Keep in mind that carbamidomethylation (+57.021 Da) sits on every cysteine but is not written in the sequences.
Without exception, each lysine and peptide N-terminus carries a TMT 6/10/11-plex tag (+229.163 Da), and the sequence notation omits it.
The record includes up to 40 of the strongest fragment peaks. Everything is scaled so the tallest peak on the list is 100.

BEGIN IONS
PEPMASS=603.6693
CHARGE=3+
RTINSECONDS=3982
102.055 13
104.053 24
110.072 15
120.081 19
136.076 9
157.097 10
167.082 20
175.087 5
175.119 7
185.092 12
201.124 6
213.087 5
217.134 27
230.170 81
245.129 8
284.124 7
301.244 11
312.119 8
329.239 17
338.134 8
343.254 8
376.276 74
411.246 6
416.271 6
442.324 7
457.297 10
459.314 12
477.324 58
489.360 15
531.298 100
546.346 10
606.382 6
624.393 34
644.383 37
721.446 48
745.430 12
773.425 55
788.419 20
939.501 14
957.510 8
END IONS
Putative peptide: VSDIEPSMPFTK (99%)
Formula: C76[13C]8H135N15[15N]2O24S
Calculated monoisotopic mass: 1807.9796 Da
Precursor mass error: +3.6 ppm
Share of listed intensity explained: 81%
Cleavages seen: 10 of 11
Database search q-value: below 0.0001
Residues the ladder does not order: P6-S7
Ion assignments: {"531.298": "b3", "230.170": "whole tag", "376.276": "y1", "477.324": "y2", "773.425": "b5", "721.446": "y4", "644.383": "b4", "624.393": "y3", "217.134": "internal PF-CO", "104.053": "immonium M", "167.082": "internal PS-H2O", "120.081": "immonium F", "329.239": "b1", "102.055": "immonium E", "185.092": "internal PS", "745.430": "a5", "459.314": "y2-H2O", "301.244": "a1", "157.097": "internal PS-CO", "245.129": "internal PF", "957.510": "b7", "416.271": "b2", "606.382": "y3-H2O"}

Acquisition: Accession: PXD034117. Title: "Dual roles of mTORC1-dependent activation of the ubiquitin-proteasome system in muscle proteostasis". Organism: Mus musculus. The sample: material: skeletal muscle. Digestion protease: trypsin. Instrument = Q Exactive HF.